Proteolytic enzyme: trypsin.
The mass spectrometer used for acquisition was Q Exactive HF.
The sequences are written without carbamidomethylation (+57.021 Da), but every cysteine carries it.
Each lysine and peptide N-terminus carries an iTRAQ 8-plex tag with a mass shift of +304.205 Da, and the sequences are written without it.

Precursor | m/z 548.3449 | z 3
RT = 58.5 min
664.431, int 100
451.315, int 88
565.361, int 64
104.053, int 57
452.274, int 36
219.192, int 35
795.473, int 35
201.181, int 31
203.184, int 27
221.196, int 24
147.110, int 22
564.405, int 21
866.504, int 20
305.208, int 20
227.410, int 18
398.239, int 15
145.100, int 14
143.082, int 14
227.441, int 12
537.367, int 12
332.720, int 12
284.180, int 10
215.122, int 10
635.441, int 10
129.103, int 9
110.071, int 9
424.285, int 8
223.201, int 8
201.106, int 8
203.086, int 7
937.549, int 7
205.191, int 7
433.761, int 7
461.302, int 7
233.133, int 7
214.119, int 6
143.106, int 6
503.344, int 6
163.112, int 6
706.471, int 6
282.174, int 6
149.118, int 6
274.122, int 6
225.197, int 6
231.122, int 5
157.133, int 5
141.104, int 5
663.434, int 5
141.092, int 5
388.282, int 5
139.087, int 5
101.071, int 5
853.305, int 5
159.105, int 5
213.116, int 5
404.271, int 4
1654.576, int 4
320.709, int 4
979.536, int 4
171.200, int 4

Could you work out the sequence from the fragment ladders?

At charge 3+, a precursor m/z of 548.3449 gives a neutral mass of 1642.013 Da.

Take water plus a proton (19.018) as the start and read the y series from the C-terminus:
y1 451.315: +432.297 = K(+304.21)
y2 564.405: +113.090 = L/I
y3 635.441: +71.036 = A
y4 706.471: +71.030 = A
From the last y ion up to MH+: 936.55 = an unread stretch

We read the b series from the N-terminus, starting from a proton (1.007):
b1 452.274: +451.267 = F with the terminal +304.21
b2 565.361: +113.087 = L/I
b3 664.431: +99.070 = V
b4 795.473: +131.042 = M
b5 866.504: +71.031 = A
b6 937.549: +71.045 = A

Match = FLVMAAAALK, mass (calc.) = 1642.010 Da. Caveat: nothing in these steps tells L from I.

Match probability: 99%
What each peak is:
ion	m/z
imm(M)	104.053
internal AA	143.082
internal MA	203.086
internal AAA	214.119
internal MAA	274.122
cleaved tag	305.208
a1	424.285
y1	451.315
b1	452.274
a2	537.367
y2	564.405
b2	565.361
y3	635.441
b3	664.431
y4	706.471
b4	795.473
b5	866.504
b6	937.549